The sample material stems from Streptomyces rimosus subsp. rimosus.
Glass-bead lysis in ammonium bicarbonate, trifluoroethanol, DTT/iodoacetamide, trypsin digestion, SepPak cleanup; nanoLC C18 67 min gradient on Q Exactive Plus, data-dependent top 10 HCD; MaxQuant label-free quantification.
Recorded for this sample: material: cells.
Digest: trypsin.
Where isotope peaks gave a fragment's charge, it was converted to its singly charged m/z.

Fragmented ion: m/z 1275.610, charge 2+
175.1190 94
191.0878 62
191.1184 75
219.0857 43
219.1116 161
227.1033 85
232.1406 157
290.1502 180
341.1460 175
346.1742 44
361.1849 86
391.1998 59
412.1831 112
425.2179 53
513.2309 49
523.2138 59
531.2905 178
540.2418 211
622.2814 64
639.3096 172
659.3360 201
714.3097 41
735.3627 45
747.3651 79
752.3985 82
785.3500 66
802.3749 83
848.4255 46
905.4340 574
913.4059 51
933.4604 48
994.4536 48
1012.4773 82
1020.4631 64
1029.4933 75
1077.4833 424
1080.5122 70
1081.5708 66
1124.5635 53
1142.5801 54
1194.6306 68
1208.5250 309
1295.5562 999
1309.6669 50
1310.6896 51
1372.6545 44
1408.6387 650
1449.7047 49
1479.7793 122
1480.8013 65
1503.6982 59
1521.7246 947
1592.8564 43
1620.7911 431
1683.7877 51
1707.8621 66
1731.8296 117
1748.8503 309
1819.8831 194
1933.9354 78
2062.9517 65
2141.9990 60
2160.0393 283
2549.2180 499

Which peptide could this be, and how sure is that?
AFATPENAQVLLSMGDGTSEGIEGR
Certainty: very strong

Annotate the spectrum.
175.1190 (y1), 191.1184 (a2), 219.1116 (b2), 227.1033 (int. PE), 232.1406 (y2), 290.1502 (b3), 341.1460 (int. PEN), 361.1849 (y3), 391.1998 (b4), 412.1831 (int. PENA), 531.2905 (y5), 540.2418 (int. PENAQ), 639.3096 (int. PENAQV), 714.3097 (b7-NH3), 747.3651 (y7), 785.3500 (b8-NH3), 802.3749 (b8), 905.4340 (y9), 913.4059 (b9-NH3), 1012.4773 (b10-NH3), 1020.4631 (y10), 1029.4933 (b10), 1077.4833 (y11), 1080.5122 (y21(2+)), 1142.5801 (b11), 1208.5250 (y12), 1295.5562 (y13), 1408.6387 (y14), 1503.6982 (y15-H2O), 1521.7246 (y15), 1620.7911 (y16), 1731.8296 (y17-NH3), 1748.8503 (y17), 1819.8831 (y18), 1933.9354 (y19), 2141.9990 (y21-H2O), 2160.0393 (y21)